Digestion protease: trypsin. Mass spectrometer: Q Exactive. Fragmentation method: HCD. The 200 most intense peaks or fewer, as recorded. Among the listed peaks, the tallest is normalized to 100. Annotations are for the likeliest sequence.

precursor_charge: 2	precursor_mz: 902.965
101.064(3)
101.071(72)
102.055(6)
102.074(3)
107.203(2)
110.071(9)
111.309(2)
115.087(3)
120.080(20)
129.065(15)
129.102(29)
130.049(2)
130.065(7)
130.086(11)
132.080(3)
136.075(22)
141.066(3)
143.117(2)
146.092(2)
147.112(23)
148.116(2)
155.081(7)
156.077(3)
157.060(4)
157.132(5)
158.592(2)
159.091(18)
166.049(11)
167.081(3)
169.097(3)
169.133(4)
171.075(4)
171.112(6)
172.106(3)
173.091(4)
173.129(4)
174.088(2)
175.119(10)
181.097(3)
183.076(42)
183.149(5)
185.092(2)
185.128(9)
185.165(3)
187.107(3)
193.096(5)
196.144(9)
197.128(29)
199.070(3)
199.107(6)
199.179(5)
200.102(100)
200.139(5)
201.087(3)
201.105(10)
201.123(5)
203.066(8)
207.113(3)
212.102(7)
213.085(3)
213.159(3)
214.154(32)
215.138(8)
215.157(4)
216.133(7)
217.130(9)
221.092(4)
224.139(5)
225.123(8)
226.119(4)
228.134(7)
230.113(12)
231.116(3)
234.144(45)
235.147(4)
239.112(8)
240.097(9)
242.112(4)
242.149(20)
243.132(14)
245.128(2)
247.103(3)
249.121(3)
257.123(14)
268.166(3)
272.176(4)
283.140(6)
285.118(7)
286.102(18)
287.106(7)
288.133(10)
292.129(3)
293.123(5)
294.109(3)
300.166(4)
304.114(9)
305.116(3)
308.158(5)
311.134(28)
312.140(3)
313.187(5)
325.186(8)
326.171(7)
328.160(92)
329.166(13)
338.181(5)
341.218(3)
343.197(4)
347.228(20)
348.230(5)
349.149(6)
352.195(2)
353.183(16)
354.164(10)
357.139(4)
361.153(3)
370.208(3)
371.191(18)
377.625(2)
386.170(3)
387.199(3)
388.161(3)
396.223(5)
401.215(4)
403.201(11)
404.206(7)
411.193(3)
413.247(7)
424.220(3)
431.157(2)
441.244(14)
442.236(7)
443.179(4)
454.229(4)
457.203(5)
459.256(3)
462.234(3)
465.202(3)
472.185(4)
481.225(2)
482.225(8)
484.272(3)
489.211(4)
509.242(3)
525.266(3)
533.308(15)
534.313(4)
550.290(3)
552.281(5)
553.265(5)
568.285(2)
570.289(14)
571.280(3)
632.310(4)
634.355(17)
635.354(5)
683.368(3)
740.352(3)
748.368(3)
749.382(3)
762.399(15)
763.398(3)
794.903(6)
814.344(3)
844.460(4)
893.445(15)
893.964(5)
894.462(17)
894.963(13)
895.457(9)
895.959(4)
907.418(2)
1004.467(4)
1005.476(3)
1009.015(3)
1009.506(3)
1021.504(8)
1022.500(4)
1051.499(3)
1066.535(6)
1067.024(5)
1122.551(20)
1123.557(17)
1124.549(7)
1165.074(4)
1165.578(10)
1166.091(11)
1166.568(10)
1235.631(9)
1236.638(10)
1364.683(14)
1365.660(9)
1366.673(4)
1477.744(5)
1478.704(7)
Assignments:
* 147.112 = y1 +K
* 234.144 = y2 +S
* 347.228 = y3 +L
* 533.308 = y4 +W
* 634.355 = y5 +T
* 762.399 = y6 +Q
* 893.445 = y7 +M
* 1021.504 = y8 +Q
* 1122.551 = y9 +T
* 1235.631 = y10 +I
* 1364.683 = y11 +E
* 1477.744 = y12 +I
* 200.102 = b2 +AQ
* 328.160 = b3 +Q
* 441.244 = b4 +I
* 570.289 = b5 +E
* 683.368 = b6 +I
* 129.102 = y1-H2O
* 130.086 = y1-NH3
* 216.133 = y2-H2O
* 1004.467 = y8-NH3
* 794.903 = y13-NH3++
* 183.076 = b2-NH3
* 311.134 = b3-NH3
* 424.220 = b4-NH3
* 552.281 = b5-H2O
* 553.265 = b5-NH3
* 172.106 = a2
* 300.166 = a3
* 413.247 = a4
* 893.964 = precursor-H2O++
* 894.462 = precursor-NH3++
* 173.129 = internal LS-CO
* 197.128 = internal IT-H2O
* 201.123 = internal LS
* 212.102 = internal TQ-H2O
* 214.154 = internal QI-CO
* 215.138 = internal IT
* 225.123 = internal IE-H2O
* 230.113 = internal TQ
* 242.149 = internal QI
* 243.132 = internal IE
* 257.123 = internal QQ
* 288.133 = internal TW
* 325.186 = internal ITQ-H2O
* 343.197 = internal ITQ
* 353.183 = internal QIE-H2O
* 361.153 = internal TQM
* 370.208 = internal QQI
* 371.191 = internal QIE
* 387.199 = internal WLS
* 388.161 = internal QMQ
* 401.215 = internal TWL
* 484.272 = internal QIEI
* 489.211 = internal TQMQ
* 101.071 = Imm-Q
* 102.055 = Imm-E
* 159.091 = Imm-W
* 102.074 = Imm-Q M+1
* 148.116 = y1 M+1
* 201.105 = b2 M+1
* 215.157 = internal QI-CO M+1
* 231.116 = internal TQ M+1
* 235.147 = y2 M+1
* 312.140 = b3-NH3 M+1
* 329.166 = b3 M+1
* 348.230 = y3 M+1
* 534.313 = y4 M+1
* 635.354 = y5 M+1
* 763.398 = y6 M+1
* 894.963 = precursor-NH3++ M+1
* 895.457 = precursor-NH3++ M+2
* 895.959 = precursor-NH3++ M+3
* 1005.476 = y8-NH3 M+1
* 1022.500 = y8 M+1
* 1123.557 = y9 M+1
* 1236.638 = y10 M+1
Hits:
#1 AQQIEITQMQTWLSK - very strong
Chemical formula: C79H129N21O25S
Monoisotopic mass: 1803.9189 Da
Explained intensity: 63%
Bond coverage: 13 of 14
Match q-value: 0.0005
Neutral mass: 1803.915 Da